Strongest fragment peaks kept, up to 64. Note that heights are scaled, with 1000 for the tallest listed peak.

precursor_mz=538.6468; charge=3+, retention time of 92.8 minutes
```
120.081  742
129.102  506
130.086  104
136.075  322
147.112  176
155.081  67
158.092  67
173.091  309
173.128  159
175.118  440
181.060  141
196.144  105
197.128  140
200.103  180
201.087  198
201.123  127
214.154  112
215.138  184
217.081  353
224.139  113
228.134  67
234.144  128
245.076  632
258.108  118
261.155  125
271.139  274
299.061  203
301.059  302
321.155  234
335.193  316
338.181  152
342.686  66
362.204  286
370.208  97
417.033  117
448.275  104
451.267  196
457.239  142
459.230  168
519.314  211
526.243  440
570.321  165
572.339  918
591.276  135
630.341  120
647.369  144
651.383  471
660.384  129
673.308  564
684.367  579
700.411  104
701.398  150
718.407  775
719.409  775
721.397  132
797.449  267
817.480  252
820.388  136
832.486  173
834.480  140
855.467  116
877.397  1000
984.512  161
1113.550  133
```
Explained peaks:
mz,ion
147.112,y1 +K
234.144,y2 +S
335.193,y3 +T
448.275,y4 +I
519.314,y5 +A
647.369,y6 +Q
718.407,y7 +A
817.480,y8 +V
457.239,b5
570.321,b6 +I
684.367,b7 +N
342.686,b7^2
797.449,b8 +I
129.102,y1-18
130.086,y1-17
630.341,y6-17
258.108,int. ADA
271.139,int. AQA
370.208,int. VAQA
Ranking:
1) AKADAINIVAQAITSK	high
Elemental formula: C70H124N20O23; Precursor error: +2.3 ppm; Intensity explained: 28%; Backbone bonds with an ion: 11 of 15; Precursor neutral mass: 1612.919 Da; Residues the ladder does not order: A1-A5

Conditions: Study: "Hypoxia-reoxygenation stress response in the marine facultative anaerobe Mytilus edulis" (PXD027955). This sample is of Mytilus edulis origin. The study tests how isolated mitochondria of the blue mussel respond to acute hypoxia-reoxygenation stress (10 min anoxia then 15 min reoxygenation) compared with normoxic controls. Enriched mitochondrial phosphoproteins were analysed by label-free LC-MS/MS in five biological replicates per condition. Conditions of this sample: material: digestive gland mitochondria; extract: phosphoprotein enrichment; treatment: hypoxia-reoxygenation (10 min anoxia, 15 min reoxygenation). Protease for the digest: trypsin. The peptides were measured on Q Exactive.